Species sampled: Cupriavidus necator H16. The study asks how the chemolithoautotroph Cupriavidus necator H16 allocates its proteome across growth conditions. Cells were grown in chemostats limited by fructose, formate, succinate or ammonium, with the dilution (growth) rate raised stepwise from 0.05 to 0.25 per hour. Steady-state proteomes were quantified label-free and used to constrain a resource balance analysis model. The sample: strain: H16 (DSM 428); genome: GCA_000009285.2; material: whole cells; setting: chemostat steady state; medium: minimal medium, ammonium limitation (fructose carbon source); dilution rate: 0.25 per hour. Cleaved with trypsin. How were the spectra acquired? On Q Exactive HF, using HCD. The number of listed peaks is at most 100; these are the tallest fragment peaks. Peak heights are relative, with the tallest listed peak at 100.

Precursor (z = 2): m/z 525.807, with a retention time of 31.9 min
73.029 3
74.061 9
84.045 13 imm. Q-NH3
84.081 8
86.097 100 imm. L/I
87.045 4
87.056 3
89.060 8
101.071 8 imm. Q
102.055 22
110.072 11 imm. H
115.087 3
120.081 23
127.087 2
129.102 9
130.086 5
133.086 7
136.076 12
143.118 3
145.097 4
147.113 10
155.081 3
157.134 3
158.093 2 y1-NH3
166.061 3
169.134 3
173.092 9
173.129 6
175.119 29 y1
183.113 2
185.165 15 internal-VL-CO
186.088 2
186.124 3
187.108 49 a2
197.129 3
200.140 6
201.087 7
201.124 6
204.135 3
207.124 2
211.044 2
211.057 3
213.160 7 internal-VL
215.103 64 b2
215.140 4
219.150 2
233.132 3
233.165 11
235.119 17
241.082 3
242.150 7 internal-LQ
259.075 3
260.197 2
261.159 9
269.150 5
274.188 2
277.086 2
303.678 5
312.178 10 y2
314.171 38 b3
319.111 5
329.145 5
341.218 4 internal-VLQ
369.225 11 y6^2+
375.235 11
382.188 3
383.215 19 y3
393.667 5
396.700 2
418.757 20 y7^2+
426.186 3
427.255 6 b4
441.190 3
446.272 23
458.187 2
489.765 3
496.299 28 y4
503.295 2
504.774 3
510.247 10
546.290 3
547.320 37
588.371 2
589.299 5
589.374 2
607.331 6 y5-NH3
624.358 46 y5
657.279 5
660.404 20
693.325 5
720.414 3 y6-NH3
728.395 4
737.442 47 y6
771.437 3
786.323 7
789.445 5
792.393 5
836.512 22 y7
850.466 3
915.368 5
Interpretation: DVVLQIAHR
Posterior probability: 99%
Not ruled out: none in contention
Modified residues: none
Theoretical neutral mass: 1049.5982 Da
Bonds covered: 7 of 8
Residues whose order the peaks leave open: D1-V2